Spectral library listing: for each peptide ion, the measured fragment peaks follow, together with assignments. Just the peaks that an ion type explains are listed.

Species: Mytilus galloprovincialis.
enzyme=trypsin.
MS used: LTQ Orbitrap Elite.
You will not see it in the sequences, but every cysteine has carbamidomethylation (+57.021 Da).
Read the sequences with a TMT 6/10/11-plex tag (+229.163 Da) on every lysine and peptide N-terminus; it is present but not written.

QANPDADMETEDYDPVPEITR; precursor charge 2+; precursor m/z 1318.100
811.463; 100 = y7
358.227; 22 = b1
230.169; 20 = whole tag
227.102; 17 = internal PE
615.343; 15 = y5
330.232; 15 = a1
429.263; 13 = b2
598.317; 11 = y5-NH3
175.118; 11 = y1
543.306; 10 = b3
941.444; 9 = b7
340.184; 8 = internal PEI
399.149; 6 = internal PDAD
1089.545; 6 = y9
755.382; 6 = b5
515.311; 6 = a3
401.269; 5 = a2
389.251; 5 = y3
259.139; 5 = y2-NH3
199.107; 4 = internal PE-CO
659.229; 4 = internal PDADME
441.231; 4 = internal PEIT
276.165; 3 = y2
215.138; 3 = internal IT
423.221; 3 = internal PVPE
284.123; 3 = internal PDA
697.384; 2 = y6-NH3
Match probability: 99%

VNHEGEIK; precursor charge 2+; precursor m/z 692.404
230.170; 100 = whole tag
675.424; 31 = y4
301.244; 29 = a1
804.466; 26 = y5
443.281; 25 = b2
376.276; 24 = y1
329.239; 21 = b1
552.344; 18 = a3
895.447; 17 = b6
580.340; 17 = b3
709.383; 14 = b4
489.359; 14 = y2
1383.799; 14 = precursor
941.525; 12 = y6
867.454; 10 = a6
110.071; 9 = immonium H
681.385; 8 = a4
1055.569; 8 = y7
1008.530; 7 = b7
766.403; 6 = b5
415.287; 6 = a2
618.402; 5 = y3
381.152; 5 = internal NHE
786.458; 4 = y5-H2O
1038.542; 4 = y7-NH3
453.173; 3 = internal HEGE
Match probability: 99%

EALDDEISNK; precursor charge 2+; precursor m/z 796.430
230.169; 100 = whole tag
359.211; 33 = b1
773.384; 33 = b5
902.427; 29 = b6
430.248; 22 = b2
331.216; 20 = a1
658.359; 18 = b4
577.347; 17 = y3
376.274; 12 = y1
874.431; 12 = a6
543.332; 9 = b3
1015.509; 9 = b7
690.430; 8 = y4
934.498; 8 = y6
819.469; 8 = y5
402.253; 8 = a2
490.317; 7 = y2
1049.527; 6 = y7
515.336; 5 = a3
1233.632; 4 = y9
1102.530; 3 = b8
473.290; 2 = y2-NH3
360.102; 2 = internal DDE
473.184; 2 = internal LDDE
1216.572; 2 = b9
801.463; 2 = y5-H2O
987.508; 2 = a7
Match probability: 99%

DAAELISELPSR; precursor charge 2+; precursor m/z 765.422
230.170; 100 = whole tag
616.312; 79 = b4
729.398; 49 = b5
1185.647; 47 = y11
345.196; 45 = b1
342.177; 38 = y3-NH3
175.119; 32 = y1
487.268; 27 = b3
359.203; 25 = y3
842.479; 24 = b6
416.234; 23 = b2
1114.609; 20 = y10
472.288; 16 = y4
1058.552; 15 = b8
588.318; 15 = a4
388.239; 15 = a2
911.501; 13 = b7-H2O
688.362; 10 = y6
245.124; 6 = y2-NH3
459.275; 6 = a3
Match probability: 99%